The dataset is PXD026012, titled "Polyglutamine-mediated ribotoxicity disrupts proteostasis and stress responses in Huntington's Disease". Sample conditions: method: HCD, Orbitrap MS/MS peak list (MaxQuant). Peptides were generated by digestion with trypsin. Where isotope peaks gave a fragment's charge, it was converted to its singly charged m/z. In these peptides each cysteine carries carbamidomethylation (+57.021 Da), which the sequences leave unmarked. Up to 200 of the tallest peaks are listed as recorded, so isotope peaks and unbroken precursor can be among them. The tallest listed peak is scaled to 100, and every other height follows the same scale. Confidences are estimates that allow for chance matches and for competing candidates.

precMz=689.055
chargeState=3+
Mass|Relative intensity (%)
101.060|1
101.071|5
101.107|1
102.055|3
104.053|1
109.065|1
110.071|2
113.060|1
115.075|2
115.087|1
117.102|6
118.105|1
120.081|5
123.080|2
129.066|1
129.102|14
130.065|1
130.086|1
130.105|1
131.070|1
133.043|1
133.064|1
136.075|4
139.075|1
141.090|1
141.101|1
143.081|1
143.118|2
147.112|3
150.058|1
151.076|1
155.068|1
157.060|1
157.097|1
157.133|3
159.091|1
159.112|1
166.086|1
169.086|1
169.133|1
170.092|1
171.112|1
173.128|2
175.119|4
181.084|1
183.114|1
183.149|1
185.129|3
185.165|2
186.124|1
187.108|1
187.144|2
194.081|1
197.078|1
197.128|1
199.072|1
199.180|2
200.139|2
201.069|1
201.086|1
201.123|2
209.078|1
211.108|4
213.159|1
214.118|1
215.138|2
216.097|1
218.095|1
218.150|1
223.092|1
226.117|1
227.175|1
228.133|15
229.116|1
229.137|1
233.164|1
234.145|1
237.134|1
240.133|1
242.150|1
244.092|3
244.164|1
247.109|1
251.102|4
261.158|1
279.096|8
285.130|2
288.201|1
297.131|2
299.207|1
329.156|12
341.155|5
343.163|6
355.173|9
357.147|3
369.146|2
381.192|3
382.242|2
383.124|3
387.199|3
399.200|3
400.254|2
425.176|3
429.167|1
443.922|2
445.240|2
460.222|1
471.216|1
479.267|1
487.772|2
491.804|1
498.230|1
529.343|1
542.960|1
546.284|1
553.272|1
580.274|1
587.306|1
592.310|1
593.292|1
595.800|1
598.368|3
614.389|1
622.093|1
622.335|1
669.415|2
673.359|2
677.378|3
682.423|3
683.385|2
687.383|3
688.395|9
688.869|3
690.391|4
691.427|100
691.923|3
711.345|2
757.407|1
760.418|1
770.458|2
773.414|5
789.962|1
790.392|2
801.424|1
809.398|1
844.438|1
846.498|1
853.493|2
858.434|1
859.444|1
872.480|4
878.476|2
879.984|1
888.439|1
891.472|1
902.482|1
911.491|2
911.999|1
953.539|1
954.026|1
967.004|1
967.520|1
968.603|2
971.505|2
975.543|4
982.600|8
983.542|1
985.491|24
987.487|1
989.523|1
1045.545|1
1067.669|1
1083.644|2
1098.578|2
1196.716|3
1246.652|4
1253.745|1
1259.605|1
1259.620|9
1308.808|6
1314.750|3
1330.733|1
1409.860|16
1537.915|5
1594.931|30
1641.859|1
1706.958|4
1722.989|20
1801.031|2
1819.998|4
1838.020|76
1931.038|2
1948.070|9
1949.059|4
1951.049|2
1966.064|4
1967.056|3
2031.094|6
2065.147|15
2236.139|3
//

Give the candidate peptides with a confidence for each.
VQDQGQTLQVTGLRGPVLR (confident, 99%)

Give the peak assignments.
- imm Q, 101.071
- y1, 175.119
- a2, 200.139
- b2-NH3, 211.108
- b2, 228.133
- b2 iso1, 229.137
- y2, 288.201
- b3, 343.163
- b4, 471.216
- y11^2+, 598.368
- prec-NH3^3+, 683.385
- y16-NH3^2+, 853.493
- y9, 968.603
- y18^2+, 983.542
- y10, 1067.669
- y12, 1308.808
- y13, 1409.860
- y14, 1537.915
- y15, 1594.931
- y16, 1722.989
- y17-H2O, 1819.998
- y17, 1838.020
- y18-H2O, 1948.070
- y18-H2O iso1, 1949.059
- y18, 1966.064
- y18 iso1, 1967.056
- prec, 2065.147

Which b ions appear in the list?
b2, b3 and b4.

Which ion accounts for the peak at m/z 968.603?
What appears at m/z 968.603 is y9, namely the last 9 residues (TGLRGPVLR), charge 1+.